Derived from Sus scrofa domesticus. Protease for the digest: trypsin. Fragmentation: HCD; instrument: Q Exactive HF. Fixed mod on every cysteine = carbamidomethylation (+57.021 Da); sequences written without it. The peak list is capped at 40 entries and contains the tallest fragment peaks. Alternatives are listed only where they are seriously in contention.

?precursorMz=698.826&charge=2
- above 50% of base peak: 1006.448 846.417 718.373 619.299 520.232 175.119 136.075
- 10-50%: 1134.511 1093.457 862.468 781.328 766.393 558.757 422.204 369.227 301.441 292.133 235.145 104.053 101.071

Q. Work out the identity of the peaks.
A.
* 175.119 = y1
* 520.232 = y4
* 619.299 = y5
* 718.373 = y6
* 846.417 = y7
* 1006.448 = y8
* 1134.511 = y9
* 235.145 = a2
* 101.071 = imm. Q
* 136.075 = imm. Y

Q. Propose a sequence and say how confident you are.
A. VYQCQVVANCR
Confidence in the match: very strong

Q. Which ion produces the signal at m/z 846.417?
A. The peak at m/z 846.417 is assigned to y7, which represents the last 7 residues (QVVANCR), charge 1+.

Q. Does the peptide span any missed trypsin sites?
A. No site was missed.